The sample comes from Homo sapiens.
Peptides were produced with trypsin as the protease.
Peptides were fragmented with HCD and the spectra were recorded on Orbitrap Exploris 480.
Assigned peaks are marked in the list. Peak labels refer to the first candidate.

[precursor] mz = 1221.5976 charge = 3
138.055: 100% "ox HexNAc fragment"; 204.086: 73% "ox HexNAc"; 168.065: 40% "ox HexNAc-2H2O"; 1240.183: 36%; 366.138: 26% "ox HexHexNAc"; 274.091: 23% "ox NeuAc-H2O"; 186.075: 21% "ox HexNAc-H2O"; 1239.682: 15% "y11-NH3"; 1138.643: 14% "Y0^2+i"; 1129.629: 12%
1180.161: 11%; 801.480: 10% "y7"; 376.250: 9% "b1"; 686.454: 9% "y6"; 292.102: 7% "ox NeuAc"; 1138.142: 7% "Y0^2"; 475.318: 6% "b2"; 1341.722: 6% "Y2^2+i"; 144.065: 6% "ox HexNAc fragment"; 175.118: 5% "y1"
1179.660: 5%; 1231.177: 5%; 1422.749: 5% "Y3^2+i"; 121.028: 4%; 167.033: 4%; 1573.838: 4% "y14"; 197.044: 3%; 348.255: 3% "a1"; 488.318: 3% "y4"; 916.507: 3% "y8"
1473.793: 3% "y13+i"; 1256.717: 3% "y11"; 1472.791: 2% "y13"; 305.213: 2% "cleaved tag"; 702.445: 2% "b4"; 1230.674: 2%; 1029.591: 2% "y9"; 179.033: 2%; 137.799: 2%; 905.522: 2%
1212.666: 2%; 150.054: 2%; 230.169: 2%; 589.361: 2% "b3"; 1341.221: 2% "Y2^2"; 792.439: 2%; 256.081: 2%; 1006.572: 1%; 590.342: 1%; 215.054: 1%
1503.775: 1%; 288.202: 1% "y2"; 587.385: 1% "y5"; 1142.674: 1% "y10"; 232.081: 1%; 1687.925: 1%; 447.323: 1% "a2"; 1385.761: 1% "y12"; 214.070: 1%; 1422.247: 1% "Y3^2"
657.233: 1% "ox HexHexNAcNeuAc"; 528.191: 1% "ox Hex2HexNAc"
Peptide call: [+304.2071]-AVN[+1386.4920]ITSENLIDDVVSLIR picked at isotope +1
Confidence in the match: probable
Close rivals: -
Modified residues: a TMTpro tag on the N-terminus and an N-glycan of composition HexNAc3Hex3NeuAc1 on N3 | Formula: C146[13C]7H258N28[15N]2O71 | Matched intensity: 80% | Bond coverage: 16 of 17 | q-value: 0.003 | Taxon: Homo sapiens | Order taken from the database: S15-L16